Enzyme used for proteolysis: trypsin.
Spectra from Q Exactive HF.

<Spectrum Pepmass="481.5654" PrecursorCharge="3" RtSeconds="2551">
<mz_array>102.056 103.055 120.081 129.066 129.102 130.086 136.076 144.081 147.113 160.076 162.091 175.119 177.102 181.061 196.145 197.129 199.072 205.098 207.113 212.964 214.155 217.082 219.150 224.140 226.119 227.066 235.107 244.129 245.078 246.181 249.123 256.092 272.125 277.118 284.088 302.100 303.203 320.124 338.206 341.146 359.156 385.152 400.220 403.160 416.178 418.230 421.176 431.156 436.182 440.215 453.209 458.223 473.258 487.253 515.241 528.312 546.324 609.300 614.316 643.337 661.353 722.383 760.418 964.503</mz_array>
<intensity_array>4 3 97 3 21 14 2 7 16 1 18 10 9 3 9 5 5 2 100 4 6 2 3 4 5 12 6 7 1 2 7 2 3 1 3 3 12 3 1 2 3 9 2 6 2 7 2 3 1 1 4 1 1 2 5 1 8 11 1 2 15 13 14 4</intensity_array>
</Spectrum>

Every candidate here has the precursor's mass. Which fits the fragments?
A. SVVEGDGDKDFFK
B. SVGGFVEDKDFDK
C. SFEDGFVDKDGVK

SFEDGFVDKDGVK, listed as C.

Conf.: 0.99
Peaks accounted for: [(147.113, "y1"), (246.181, "y2"), (303.203, "y3"), (418.230, "y4"), (546.324, "y5"), (661.353, "y6"), (760.418, "y7"), (964.503, "y9"), (235.107, "b2"), (129.102, "y1-18"), (130.086, "y1-17"), (400.220, "y4-18"), (528.312, "y5-18"), (643.337, "y6-18"), (207.113, "a2"), (177.102, "int(GF-28)"), (205.098, "int(GF)"), (217.082, "int(ED-28)"), (227.066, "int(ED-18)"), (244.129, "int(DK)"), (245.078, "int(ED)"), (249.123, "int(FE-28)"), (272.125, "int(DGV)"), (277.118, "int(FE)"), (284.088, "int(EDG-18)"), (302.100, "int(EDG)"), (320.124, "int(DGF)"), (359.156, "int(DKD)"), (416.178, "int(DKDG)"), (458.223, "int(VDKD)"), (102.056, "immonium E"), (120.081, "immonium F")]